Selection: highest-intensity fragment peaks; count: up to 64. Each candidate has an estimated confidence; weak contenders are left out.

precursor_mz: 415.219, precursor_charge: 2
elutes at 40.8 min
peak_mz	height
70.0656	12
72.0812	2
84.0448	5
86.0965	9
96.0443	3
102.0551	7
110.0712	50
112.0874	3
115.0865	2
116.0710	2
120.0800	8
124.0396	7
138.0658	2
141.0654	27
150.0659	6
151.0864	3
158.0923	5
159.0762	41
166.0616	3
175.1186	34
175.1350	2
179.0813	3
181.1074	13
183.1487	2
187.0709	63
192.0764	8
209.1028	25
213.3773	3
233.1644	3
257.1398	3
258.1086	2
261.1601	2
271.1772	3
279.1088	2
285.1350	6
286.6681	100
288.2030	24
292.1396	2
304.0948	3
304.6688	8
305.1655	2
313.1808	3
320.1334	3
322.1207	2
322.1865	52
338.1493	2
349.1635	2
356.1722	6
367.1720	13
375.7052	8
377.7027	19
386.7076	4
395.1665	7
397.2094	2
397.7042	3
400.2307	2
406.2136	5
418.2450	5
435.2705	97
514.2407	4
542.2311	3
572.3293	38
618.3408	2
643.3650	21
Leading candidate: GEAHFLR
Assignment confidence: very high, 99%
Competing matches: nothing close
Calculated monoisotopic mass: 828.4242 Da
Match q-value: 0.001
Precursor neutral mass: 828.423 Da
Termini: one end was not made by the enzyme
Residues the ladder does not order: none
Identified fragments:
- immonium E-H2O, 84.04
- immonium L/I, 86.10
- immonium E, 102.06
- immonium H, 110.07
- immonium R-NH3, 112.09
- immonium F, 120.08
- y1-NH3, 158.09
- a2, 159.08
- y1, 175.12
- AH-CO internal, 181.11
- b2, 187.07
- AH internal, 209.10
- FL-CO internal, 233.16
- HF-CO internal, 257.14
- b3, 258.11
- FL internal, 261.16
- y2-NH3, 271.18
- HF internal, 285.14
- y4^2, 286.67
- y2, 288.20
- y5^2, 322.19
- AHF internal, 356.17
- a4, 367.17
- y6-H2O^2, 377.70
- y6^2, 386.71
- b4, 395.17
- prec-H2O^2, 406.21
- y3-NH3, 418.25
- y3, 435.27
- a5, 514.24
- b5, 542.23
- y4, 572.33
- y5, 643.37

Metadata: The sample derives from Maribacter sp. MAR_2009_72. The study asks how particle-associated Maribacter strains degrade laminarin without a canonical polysaccharide utilization locus. Maribacter sp. MAR_2009_72 was grown on limiting casamino acids alone or with added laminarin, glucose or galactose, in triplicate cultures, and whole-cell proteomes were compared. The proteins underwent trypsin digestion. Spectra from Q Exactive HF, fragmentation method HCD.